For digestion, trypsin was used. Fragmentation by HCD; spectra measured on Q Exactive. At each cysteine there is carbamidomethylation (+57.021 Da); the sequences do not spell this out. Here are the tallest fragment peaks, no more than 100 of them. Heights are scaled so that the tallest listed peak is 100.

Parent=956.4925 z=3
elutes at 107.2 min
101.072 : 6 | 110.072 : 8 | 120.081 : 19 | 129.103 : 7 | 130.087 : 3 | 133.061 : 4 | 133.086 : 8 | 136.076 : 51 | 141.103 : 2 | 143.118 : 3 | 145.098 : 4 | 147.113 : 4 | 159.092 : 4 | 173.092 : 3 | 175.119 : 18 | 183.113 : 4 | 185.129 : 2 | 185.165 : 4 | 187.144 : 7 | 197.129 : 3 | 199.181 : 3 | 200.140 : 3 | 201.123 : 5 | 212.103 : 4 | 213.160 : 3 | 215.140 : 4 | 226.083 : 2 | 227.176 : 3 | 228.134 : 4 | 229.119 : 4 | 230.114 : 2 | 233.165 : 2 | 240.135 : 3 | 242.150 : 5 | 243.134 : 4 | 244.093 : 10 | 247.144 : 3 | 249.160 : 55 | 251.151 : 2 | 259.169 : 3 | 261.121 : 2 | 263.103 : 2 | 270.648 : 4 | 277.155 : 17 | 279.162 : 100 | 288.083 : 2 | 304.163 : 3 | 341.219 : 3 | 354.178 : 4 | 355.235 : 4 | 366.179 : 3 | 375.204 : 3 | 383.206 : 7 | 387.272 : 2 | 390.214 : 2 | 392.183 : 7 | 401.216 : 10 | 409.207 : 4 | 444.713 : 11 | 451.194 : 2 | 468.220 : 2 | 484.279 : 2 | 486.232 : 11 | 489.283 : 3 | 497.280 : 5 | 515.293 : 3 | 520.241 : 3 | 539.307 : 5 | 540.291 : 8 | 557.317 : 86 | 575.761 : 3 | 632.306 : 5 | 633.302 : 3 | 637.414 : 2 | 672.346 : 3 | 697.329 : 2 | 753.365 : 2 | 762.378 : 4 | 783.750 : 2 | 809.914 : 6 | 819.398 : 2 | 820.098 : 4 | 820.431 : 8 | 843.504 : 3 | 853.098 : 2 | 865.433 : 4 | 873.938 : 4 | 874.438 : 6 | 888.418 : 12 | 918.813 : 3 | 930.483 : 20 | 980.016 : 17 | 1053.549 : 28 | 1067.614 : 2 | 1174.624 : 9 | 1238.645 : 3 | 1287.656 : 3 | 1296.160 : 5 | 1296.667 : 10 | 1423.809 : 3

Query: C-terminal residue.
Arginine, R.

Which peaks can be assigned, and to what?
imm(Q) at 101.072; imm(F) at 120.081; imm(Y) at 136.076; y1 at 175.119; internal-VL-CO at 185.165; internal-LL-CO at 199.181; internal-ID-CO at 201.123; internal-VL at 213.160; internal-LE-CO at 215.140; internal-LL at 227.176; internal-ID at 229.119; internal-LQ at 242.150; internal-LE at 243.134; internal-DQ at 244.093; internal-FV at 247.144; a2 at 249.160; internal-FD at 263.103; y4-NH3++ at 270.648; b2 at 277.155; y4++ at 279.162; y2 at 304.163; internal-VLQ at 341.219; internal-LQL at 355.235; internal-PRE at 383.206; internal-K(gg)F at 390.214; b3 at 392.183; y7++ at 444.713; internal-QLLE at 484.279; internal-DQK(gg) at 486.232; internal-K(gg)FV at 489.283; b4 at 520.241; y4-H2O at 539.307; y4-NH3 at 540.291; y4 at 557.317; y9++ at 575.761; y10++ at 632.306; internal-DQK(gg)F at 633.302; y5 at 672.346; y12++ at 753.365; b5 at 762.378; y13++ at 809.914; y14-NH3++ at 865.433; y14++ at 873.938; y14++ isotope at 874.438; y7 at 888.418; y15++ at 930.483; y16++ at 980.016; y17++ at 1053.549; y18++ at 1174.624; y19++ at 1238.645; y20-NH3++ at 1287.656; y20++ at 1296.160; y20++ isotope at 1296.667

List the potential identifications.
YIDQK(gg)FVLQLLELFDSEDPRER 99%

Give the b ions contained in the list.
b2, b3, b4 and b5.

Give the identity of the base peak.
That's y4++ at m/z 279.162, in other words the last 4 residues (PRER), charge 2+.

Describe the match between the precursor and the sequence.
Theory gives m/z 956.4907; the error is then +1.9 ppm.

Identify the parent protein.
Serine/threonine-protein phosphatase 2A 56 kDa regulatory subunit epsilon isoform (PPP2R5E, Q16537), residues 175 to 196; number of other genes with the same peptide: 1.